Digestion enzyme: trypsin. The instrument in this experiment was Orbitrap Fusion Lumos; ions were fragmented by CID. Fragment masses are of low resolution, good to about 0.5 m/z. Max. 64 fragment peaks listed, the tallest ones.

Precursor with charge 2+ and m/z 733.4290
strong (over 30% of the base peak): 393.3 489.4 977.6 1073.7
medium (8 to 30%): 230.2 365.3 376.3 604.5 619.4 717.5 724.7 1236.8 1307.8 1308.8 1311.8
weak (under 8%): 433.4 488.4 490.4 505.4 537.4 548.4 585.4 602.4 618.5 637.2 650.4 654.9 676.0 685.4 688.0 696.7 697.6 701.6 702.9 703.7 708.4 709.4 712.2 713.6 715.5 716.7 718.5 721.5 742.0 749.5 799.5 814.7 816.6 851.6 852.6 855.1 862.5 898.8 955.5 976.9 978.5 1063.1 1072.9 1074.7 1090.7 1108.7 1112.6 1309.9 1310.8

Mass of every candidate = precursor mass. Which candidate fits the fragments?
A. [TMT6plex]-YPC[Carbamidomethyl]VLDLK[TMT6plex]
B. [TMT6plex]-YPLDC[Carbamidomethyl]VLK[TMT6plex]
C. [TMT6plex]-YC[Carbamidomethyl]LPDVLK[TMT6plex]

Chosen: A ([TMT6plex]-YPC[Carbamidomethyl]VLDLK[TMT6plex]). In terms of matched b and y ions, the counts are 15 for A, 11 for B and 8 for C.

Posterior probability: 0.99
Assignments: a1 (365.3), y1 (376.3), b1 (393.3), y2 (489.4), y7++ (537.4), y3 (604.5), b3 (650.4), y4 (717.5), y4 13C (718.5), a4 (721.5), parent-H2O++ (724.7), b4 (749.5), y5-NH3 (799.5), y5 (816.6), b5 (862.5), b6 (977.6), b6 13C (978.5), y7 (1073.7), y7 13C (1074.7), b7 (1090.7)